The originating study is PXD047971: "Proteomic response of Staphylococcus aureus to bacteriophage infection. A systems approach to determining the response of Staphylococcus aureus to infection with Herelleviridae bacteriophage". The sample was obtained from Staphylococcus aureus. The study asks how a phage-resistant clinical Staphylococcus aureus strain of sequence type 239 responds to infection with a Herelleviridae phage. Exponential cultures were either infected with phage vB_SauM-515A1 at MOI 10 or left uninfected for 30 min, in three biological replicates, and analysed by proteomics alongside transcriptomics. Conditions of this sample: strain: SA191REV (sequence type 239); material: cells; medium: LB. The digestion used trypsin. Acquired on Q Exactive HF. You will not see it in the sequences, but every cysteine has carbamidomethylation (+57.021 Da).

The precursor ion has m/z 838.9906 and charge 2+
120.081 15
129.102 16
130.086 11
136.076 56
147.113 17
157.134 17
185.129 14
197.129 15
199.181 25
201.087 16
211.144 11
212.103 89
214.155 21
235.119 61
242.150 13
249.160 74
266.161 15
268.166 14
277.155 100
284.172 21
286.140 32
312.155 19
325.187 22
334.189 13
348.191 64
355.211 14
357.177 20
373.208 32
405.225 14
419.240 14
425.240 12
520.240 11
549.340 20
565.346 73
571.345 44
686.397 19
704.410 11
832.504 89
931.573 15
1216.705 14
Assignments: 147.11: y1 +K, 284.17: y2 +H, 355.21: y3 +A, 565.35: y5 +PL, 832.50: y8 +PGL, 931.57: y9 +V, 1216.71: y12 +GDI, 277.16: b2 +IY, 348.19: b3 +A, 129.10: y1-H2O, 130.09: y1-NH3, 266.16: y2-H2O, 571.35: y11-H2O++, 249.16: a2, 157.13: AI-CO internal, 185.13: AI internal, 197.13: VP internal, 211.14: LP internal, 242.15: AIG internal, 268.17: PGL internal, 286.14: IGD internal, 357.18: AIGD internal, 419.24: PLAH internal, 425.24: DIVP internal, 549.34: PGLPLA internal, 136.08: imm(Y)
Candidate sequences:
1. IYAIGDIVPGLPLAHK | 99%
Modified residues: none | Formula: C80H129N19O20 | Monoisotopic mass: 1675.9661 Da | Explained intensity: 69% | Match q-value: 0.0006 | Measured neutral mass: 1675.967 Da | Peptide ends: one end was not made by the enzyme | Residues the ladder does not order: I1-Y2, G5-I7, P9-L11, P12-L13